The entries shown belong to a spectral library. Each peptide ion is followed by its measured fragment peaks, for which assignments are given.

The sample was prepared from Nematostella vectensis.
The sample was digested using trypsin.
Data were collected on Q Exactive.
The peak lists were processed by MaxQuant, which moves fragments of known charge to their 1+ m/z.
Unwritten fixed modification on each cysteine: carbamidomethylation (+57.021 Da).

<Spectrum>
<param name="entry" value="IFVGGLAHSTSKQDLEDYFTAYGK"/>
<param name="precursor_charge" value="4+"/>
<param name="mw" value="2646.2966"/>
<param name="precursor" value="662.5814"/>
<peak_mz>199.18 204.08 204.13 215.14 219.15 228.13 232.08 233.16 261.16 331.14 367.20 438.24 539.28 597.41 686.35 832.95 849.41 964.44 1047.56 1093.48 1195.60 1206.56 1321.59 1405.69 1533.71 1632.79 1736.93 1852.86 1979.05 1989.91 2060.95 2093.11 2205.22 2270.07 2288.08 2319.29 2387.15 2417.36 2423.24 2534.22</peak_mz>
<I>17 18 22 11 23 11 13 86 48 17 27 16 22 17 17 25 21 30 13 32 12 17 12 11 35 12 12 25 12 36 23 12 14 13 90 11 100 15 13 24</I>
<ann>"" "" "y2" "" "" "internal GGL" "" "a2" "b2" "" "y3" "y4" "y5" "" "y6" "" "y7" "y8" "" "y9" "" "y10" "y11" "" "" "" "" "y16" "" "y17" "y18" "" "" "y21-H2O" "y21" "" "y22" "" "" "y23"</ann>
</Spectrum>
ID confidence: 0.99

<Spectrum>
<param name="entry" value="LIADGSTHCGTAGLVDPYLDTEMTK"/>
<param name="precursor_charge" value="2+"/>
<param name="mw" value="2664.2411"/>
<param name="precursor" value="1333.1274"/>
<peak_mz>248.16 379.20 489.23 508.25 609.29 719.32 724.32 767.41 795.40 837.40 911.40 955.43 1012.45 1079.50 1097.52 1113.50 1156.51 1166.53 1184.53 1212.54 1228.66 1241.55 1311.62 1342.57 1354.64 1424.71 1453.71 1481.72 1552.75 1568.73 1710.83 1870.85 1871.84 2007.91 2056.95 2253.02 2439.08 2629.23 2647.24 2665.25</peak_mz>
<I>4 6 5 3 13 2 8 2 6 5 2 6 3 4 61 4 5 2 8 12 2 3 5 2 4 3 13 8 4 45 5 3 3 5 2 15 6 2 13 100</I>
<ann>"y2" "y3" "internal DPYL" "y4" "y5" "internal PYLDTE" "y6" "a8" "b8" "y7" "" "b9" "b10" "b21^2+" "y9" "b11" "" "b12-H2O" "b12" "y10" "" "b13" "y11" "" "b14" "y12" "b15" "y13" "y14" "b16" "y16" "y17" "" "y18" "b20" "y21" "y23" "" "" "p"</ann>
</Spectrum>
ID confidence: 0.99